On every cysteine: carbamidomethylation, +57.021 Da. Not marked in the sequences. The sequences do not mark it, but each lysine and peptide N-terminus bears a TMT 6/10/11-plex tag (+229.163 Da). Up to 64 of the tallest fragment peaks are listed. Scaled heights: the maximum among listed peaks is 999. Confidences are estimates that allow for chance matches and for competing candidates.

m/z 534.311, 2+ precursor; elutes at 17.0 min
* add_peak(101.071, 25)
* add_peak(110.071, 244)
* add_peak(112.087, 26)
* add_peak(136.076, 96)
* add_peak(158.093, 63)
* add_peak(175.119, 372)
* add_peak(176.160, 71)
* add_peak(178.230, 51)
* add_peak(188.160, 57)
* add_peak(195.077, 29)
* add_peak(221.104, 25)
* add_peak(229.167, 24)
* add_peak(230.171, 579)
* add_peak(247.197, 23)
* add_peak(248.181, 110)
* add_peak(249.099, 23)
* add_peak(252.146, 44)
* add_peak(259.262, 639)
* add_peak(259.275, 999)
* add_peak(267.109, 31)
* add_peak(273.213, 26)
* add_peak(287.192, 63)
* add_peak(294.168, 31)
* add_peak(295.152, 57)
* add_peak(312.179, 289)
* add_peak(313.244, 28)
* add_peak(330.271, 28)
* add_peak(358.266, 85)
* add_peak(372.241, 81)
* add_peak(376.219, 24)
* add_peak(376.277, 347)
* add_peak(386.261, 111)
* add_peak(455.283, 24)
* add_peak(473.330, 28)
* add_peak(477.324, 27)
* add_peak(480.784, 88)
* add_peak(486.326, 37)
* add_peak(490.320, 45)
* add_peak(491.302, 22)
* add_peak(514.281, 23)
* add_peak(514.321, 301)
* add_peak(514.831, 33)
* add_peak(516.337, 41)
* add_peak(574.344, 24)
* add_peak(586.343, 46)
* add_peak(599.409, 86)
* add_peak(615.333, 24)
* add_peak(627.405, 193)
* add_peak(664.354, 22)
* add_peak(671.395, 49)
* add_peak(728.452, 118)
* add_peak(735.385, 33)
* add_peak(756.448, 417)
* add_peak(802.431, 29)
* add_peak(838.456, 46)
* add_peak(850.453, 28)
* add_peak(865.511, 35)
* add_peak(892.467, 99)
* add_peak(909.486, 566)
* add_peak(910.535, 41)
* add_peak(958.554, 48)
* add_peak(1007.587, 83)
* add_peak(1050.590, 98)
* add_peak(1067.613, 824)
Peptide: GVQIEHR [moderate]; or GVQLEHR [very low]
Observed mass: 1066.607 Da
Ion assignments, assuming the first: 101.071 is Imm-Q | 110.071 is Imm-H | 112.087 is Imm-R-NH3 | 158.093 is y1-NH3 | 175.119 is y1 | 230.171 is whole tag | 287.192 is b1 | 294.168 is y2-H2O | 295.152 is y2-NH3 | 312.179 is y2 | 358.266 is a2 | 386.261 is b2 | 486.326 is a3 | 514.321 is b3 | 599.409 is a4 | 627.405 is b4 | 664.354 is y5-H2O | 728.452 is a5 | 756.448 is b5 | 1067.613 is precursor

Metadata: The sample comes from Bacillus subtilis PY79. Recorded for this sample: strain: PY79; material: mature spores; extract: high pH reversed-phase peptide fraction; fraction: 2. Proteins were proteolysed with trypsin. MS used: Orbitrap Fusion.